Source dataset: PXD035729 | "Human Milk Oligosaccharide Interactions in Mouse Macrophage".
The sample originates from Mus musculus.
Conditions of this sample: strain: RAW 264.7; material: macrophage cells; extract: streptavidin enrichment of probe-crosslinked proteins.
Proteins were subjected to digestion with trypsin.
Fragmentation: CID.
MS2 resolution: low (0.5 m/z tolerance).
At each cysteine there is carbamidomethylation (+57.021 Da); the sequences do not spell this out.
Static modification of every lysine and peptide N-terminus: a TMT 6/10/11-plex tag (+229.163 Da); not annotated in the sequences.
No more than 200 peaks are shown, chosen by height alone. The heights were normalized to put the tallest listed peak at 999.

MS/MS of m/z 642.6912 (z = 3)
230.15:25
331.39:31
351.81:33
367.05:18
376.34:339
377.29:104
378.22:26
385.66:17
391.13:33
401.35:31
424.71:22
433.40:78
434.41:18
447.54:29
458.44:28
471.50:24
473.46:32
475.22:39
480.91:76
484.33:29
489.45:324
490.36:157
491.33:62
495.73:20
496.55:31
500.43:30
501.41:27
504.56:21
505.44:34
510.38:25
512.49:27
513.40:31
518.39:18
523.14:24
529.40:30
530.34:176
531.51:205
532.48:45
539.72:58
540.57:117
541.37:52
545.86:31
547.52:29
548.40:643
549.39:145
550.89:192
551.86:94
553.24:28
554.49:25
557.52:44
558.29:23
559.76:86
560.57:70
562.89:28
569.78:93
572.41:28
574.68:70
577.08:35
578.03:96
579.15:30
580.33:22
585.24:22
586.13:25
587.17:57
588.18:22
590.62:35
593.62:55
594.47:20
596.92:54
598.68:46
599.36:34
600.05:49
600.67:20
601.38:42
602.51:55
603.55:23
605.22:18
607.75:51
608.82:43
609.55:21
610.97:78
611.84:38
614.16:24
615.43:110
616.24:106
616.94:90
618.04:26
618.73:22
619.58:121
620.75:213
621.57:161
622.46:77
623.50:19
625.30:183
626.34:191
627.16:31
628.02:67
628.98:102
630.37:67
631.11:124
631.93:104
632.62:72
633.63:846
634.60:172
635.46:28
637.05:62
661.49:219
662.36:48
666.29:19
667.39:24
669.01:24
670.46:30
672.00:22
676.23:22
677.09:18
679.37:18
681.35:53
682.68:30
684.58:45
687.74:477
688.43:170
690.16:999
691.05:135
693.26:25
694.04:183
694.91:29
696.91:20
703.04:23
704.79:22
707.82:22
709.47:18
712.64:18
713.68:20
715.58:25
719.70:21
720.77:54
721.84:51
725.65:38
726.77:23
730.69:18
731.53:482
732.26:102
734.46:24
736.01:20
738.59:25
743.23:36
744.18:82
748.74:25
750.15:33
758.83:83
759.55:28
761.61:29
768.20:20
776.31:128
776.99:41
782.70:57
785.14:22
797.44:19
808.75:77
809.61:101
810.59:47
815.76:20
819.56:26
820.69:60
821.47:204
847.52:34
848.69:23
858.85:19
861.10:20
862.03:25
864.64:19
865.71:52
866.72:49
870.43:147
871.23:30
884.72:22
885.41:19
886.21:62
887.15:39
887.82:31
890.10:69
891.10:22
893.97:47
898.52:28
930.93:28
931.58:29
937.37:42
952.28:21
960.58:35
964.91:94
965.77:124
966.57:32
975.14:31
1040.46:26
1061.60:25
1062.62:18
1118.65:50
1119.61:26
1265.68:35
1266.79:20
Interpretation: MMQINLTGFLN(deam)GK
Reliability: 90%
Chemical formula: C80[13C]8H146N18[15N]2O23S2 | Calculated mass: 1925.0520 Da | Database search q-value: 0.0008 | From protein: Serine/arginine repetitive matrix protein 1 (Srrm1, Q52KI8) | Residues: 84-96 | Species: Mus musculus | Measured neutral mass: 1925.052 Da | Order taken from the database: M1-N5, T7-G8, N11-G12
Fragment annotation:
y1: 376.34
y1+i: 377.29
y3-H2O: 530.34
b7²⁺ or y8-H2O²⁺: 531.51
y8²⁺: 540.57
y3: 548.40
y3+i: 549.39
b8-H2O²⁺: 550.89
b8²⁺: 559.76
b9²⁺: 633.63
y4: 661.49
y4+i: 662.36
b10²⁺: 690.16
b12²⁺: 776.31
b5: 847.52
b5+i: 848.69
b6: 960.58
b8: 1118.65
b8+i: 1119.61
b9: 1265.68
b9+i: 1266.79